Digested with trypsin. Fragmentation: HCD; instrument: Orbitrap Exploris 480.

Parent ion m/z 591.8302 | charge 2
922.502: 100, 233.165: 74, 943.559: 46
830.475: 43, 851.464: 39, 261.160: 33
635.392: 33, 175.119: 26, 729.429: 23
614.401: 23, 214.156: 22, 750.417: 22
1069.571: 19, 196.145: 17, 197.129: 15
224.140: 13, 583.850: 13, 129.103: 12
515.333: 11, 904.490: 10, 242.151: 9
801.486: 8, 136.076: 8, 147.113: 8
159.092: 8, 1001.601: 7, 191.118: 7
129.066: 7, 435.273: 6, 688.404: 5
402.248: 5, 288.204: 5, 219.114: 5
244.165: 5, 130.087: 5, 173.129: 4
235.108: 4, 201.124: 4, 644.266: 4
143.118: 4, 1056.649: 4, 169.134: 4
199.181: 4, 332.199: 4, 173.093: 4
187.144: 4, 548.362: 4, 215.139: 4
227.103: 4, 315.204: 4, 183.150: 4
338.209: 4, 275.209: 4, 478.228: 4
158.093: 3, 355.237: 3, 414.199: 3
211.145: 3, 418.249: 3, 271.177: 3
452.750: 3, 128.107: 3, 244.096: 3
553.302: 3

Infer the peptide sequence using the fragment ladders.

The precursor ion (m/z 591.8302, charge 2+) has a neutral mass of 1181.646 Da.

y series, reading in from the C-terminus, initial value water plus a proton (19.018):
y1 175.119: +156.101 = R
y2 288.204: +113.085 = L/I
y3 435.273: +147.069 = F
y4 548.362: +113.089 = L/I
y5 635.392: +87.030 = S
y6 750.417: +115.025 = D
y7 851.464: +101.047 = T
y8 922.502: +71.038 = A
y9 1069.571: +147.069 = F
From the last y ion to the whole peptide (MH+): 113.08 = L/I

b ions read from the N-terminal end; the starting point is a proton (1.007):
b2 261.160: +260.153 = a gap that could be F + L/I
b3 332.199: +71.039 = A

Peptide matched to the spectrum: LFATDSLFLR, computed mass 1181.644 Da. The steps do not tell L from I, so the letters chosen there are not shown by the ladders.

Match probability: 0.99
Explained peaks: 922.502 [y8], 233.165 [a2], 851.464 [y7], 261.160 [b2], 635.392 [y5], 175.119 [y1], 750.417 [y6], 1069.571 [y9], 904.490 [y8-H2O], 191.118 [int(FA-CO)], 435.273 [y3], 288.204 [y2], 219.114 [int(FA)], 173.129 [int(SL-CO)], 201.124 [int(SL)], 332.199 [b3], 173.093 [int(AT)], 548.362 [y4], 158.093 [y1-NH3], 418.249 [y3-NH3], 271.177 [y2-NH3], 452.750 [y8-H2O(2+)]